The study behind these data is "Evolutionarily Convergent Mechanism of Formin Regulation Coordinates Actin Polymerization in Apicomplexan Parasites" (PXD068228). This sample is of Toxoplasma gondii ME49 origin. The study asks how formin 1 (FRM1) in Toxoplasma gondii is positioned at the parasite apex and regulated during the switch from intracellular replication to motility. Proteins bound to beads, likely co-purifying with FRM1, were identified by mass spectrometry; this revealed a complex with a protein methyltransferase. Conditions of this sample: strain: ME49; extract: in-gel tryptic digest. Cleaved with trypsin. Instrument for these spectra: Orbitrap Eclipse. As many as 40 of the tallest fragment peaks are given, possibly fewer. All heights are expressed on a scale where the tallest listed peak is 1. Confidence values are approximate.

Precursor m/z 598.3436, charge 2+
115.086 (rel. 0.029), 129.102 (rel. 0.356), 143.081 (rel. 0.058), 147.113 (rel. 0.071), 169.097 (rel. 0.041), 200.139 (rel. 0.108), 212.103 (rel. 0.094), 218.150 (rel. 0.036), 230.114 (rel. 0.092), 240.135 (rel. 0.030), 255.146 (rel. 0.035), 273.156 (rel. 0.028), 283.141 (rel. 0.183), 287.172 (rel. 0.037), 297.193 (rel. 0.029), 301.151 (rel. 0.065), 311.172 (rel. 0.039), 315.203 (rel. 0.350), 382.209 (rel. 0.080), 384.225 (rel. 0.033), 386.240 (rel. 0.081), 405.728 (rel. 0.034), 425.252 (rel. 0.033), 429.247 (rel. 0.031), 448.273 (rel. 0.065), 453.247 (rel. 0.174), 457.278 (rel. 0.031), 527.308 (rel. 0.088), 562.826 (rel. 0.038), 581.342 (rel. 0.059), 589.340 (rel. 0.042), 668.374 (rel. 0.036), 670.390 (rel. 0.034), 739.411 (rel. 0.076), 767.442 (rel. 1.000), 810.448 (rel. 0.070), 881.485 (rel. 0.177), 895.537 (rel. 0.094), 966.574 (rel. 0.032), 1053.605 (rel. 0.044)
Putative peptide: AASAKPAAAAAPAK (prob. 0.99)
Molecular formula: C52H90N16O16 | Calculated mass: 1194.6721 Da | Share of listed intensity explained: 97% | Cleavages seen: 12 of 13 | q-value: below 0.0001 | Organism: Toxoplasma gondii | Measured neutral mass: 1194.673 Da | Order not fixed by the main ion series: none
Assigned peaks:
767.442,y9
129.102,y1-H2O
315.203,y3
283.141,b4-H2O
881.485,b11
453.247,internal PAAAAA
200.139,y2-H2O
212.103,b3-H2O
895.537,y10
230.114,b3
527.308,y12++
386.240,y4
382.209,internal PAAAA
739.411,b9
147.113,y1
810.448,b10
448.273,y10++
301.151,b4
143.081,b2
1053.605,y12
589.340,precursor-H2O++
169.097,internal PA
311.172,internal PAAA
562.826,y13++
287.172,internal SAK
218.150,y2
668.374,b8
670.390,y8
405.728,b10++
384.225,y9++
966.574,y11
457.278,y5
429.247,b5
240.135,internal PAA
115.086,a2
297.193,y3-H2O
273.156,a4